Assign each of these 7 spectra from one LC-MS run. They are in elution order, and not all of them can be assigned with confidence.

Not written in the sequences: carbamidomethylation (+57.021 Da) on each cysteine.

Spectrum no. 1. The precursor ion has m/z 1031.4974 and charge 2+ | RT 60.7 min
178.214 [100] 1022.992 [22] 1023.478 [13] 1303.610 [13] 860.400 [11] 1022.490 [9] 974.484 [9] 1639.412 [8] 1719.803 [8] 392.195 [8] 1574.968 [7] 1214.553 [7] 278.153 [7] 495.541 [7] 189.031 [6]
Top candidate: DKVSSK[+114.0429]NSLESYAFNMK
Conf.: 80%
Other contenders: DK[+114.0429]VSSKNSLESYAFNMK - 5%
Localization is not certain.
Explained peaks for the first candidate:
p-NH3++: 1022.99
y11+: 1303.61
y7+: 860.40
p-H2O++: 1022.49
y14+: 1719.80
y3+: 392.20
y2+: 278.15

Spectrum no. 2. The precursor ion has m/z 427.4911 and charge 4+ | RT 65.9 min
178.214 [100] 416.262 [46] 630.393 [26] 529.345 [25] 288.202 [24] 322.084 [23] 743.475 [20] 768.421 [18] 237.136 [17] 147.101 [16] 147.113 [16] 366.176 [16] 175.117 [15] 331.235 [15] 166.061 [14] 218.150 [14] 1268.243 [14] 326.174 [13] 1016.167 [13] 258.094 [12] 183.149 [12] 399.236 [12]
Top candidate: VHELNEEIGK[+114.0429]LLAK
Conf.: 90%
Explained peaks:
y6+: 743.48
b2+: 237.14
y1+: 147.11
b3+: 366.18
y3+: 331.24
y2+: 218.15
Probably mixed in: KKPLDGEYFTLQIR, 4+, precursor 427.74. Ions: y1+ 175.12, y2+ 288.20, y3+ 416.26, y4+ 529.35, y5+ 630.39, b7+ 768.42

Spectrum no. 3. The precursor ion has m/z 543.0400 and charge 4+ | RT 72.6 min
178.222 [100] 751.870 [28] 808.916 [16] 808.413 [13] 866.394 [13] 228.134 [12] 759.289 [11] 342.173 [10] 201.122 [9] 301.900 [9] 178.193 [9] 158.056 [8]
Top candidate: LNNLVLFDKATYDK[+114.0429]LCK
Conf.: 45%
Other contenders: LNNLVLFDK[+114.0429]ATYDKLCK - 40%
Localization is not certain.
Explained peaks for the first candidate:
y11++: 751.87
y12++ isotope: 808.92
y12++: 808.41
b2+: 228.13
b3+: 342.17

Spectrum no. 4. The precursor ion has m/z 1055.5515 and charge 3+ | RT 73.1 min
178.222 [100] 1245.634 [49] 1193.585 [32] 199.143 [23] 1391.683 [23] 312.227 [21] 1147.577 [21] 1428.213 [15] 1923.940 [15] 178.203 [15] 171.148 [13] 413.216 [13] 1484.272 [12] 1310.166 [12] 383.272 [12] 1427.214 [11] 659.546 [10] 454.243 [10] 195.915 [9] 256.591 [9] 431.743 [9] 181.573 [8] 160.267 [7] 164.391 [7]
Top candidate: VVLAYEPVWAIGTGK[+114.0429]TATPQQAQEVHEK
Conf.: 90%
Explained peaks:
y22++: 1245.63
y10+: 1193.59
b2+: 199.14
y24++: 1391.68
b3+: 312.23
y20++: 1147.58
y17+: 1923.94
a2+: 171.15
y3+: 413.22
y23++: 1310.17
b4+: 383.27
y25++: 1427.21
int. PVWA: 454.24

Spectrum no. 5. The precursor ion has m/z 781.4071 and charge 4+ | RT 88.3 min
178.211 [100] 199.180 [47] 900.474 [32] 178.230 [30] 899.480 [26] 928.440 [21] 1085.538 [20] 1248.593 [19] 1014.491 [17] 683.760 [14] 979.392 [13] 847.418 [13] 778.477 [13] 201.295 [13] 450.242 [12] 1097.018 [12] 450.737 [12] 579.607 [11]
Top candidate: IITFTK[+114.0429]NNQFQALLQYADPVNAHYAK
Conf.: 60%
Explained peaks:
a2+: 199.18
y8+: 899.48
y10+: 1085.54
y11+: 1248.59
y9+: 1014.49
y8++: 450.24

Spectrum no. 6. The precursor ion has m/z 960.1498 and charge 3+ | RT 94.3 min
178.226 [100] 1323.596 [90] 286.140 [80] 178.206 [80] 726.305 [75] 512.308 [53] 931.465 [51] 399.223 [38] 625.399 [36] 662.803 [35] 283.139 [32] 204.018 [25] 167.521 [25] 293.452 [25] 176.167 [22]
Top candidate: DAVLLLFANK[+114.0429]QDLPNAMAISEM[+15.9949]TDK
Conf.: 85%
Explained peaks:
y12+: 1323.60
b3+: 286.14
y6+: 726.31
b5+: 512.31
b4+: 399.22
b6+: 625.40
int. PNA: 283.14

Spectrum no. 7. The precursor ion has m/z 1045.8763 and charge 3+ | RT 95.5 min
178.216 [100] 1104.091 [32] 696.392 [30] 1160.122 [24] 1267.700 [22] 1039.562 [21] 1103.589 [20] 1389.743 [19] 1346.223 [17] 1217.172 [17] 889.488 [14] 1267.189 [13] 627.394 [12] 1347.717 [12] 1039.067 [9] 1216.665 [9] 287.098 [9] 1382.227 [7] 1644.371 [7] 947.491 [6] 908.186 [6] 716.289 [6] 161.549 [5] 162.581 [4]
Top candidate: DGNASGTTLLEALDCILPPTRPTDK[+114.0429]PLR
Conf.: 90%
Explained peaks:
y18++ isotope: 1104.09
y11++: 696.39
y19++: 1160.12
y21++ isotope: 1267.70
y17++ isotope: 1039.56
y18++: 1103.59
y24++: 1389.74
y23++: 1346.22
y20++ isotope: 1217.17
y14++: 889.49
y21++: 1267.19
y4+: 627.39
y17++: 1039.07
y20++: 1216.67
b3+: 287.10

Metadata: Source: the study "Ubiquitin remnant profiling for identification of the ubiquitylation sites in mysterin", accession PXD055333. Species sampled: Homo sapiens. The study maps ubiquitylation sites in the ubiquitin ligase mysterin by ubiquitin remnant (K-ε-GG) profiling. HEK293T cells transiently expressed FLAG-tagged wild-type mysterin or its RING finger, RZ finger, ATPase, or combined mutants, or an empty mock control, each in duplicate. Experimental condition: strain: HEK293T; material: cells; genotype: mysterin RZ finger mutant (H4509A) overexpression; extract: K-ε-GG ubiquitin remnant peptide enrichment. Proteolysis: trypsin. Instrument: Orbitrap Fusion Lumos, HCD.